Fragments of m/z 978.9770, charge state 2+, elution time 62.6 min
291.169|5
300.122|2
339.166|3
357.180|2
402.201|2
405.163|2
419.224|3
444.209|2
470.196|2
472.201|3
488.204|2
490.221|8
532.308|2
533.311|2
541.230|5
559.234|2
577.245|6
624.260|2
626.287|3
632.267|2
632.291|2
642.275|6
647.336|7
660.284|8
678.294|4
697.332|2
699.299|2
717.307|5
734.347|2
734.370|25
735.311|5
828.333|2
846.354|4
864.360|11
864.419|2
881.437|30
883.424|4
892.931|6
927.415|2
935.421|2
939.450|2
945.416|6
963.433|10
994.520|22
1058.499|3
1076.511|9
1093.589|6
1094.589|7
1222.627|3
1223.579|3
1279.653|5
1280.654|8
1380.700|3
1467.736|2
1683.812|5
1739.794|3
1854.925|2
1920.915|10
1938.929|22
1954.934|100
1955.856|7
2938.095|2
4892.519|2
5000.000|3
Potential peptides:
* TATTDSTGEVLFSDLQSGK (0.99)
Modifications: none
Chemical formula: C82H133N21O34
Error: +3.6 ppm
Intensity explained: 52%
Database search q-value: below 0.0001
Neutral mass: 1955.939 Da
Stretches of unproven order: T1-A2, T4-D5, S17-K19
Annotated peaks: y3 291.169; b4-H2O 357.180; y4-NH3 402.201; internal TTDS 405.163; y4 419.224; internal SDLQ 444.209; b5-H2O 472.201; b5 490.221; y5 532.308; b6-H2O 559.234; b6 577.245; y6 647.336; b7-H2O 660.284; b7 678.294; b8-H2O 717.307; y7 734.370; b8 735.311; b9-H2O 846.354; b9 864.360; y8-NH3 864.419; y8 881.437; y17++ 892.931; b10-H2O 945.416; b10 963.433; y9 994.520; b11-H2O 1058.499; b11 1076.511; y10 1093.589; y10 M+1 1094.589; y11 1222.627; b12 1223.579; y12 1279.653; y13 1380.700; y14 1467.736; y16 1683.812

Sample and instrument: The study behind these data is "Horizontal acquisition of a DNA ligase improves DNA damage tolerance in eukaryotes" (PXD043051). Species: Adineta vaga. The sample: material: whole animal soluble protein extract. Digestion enzyme: trypsin. The mass spectrometer used for acquisition was timsTOF Pro.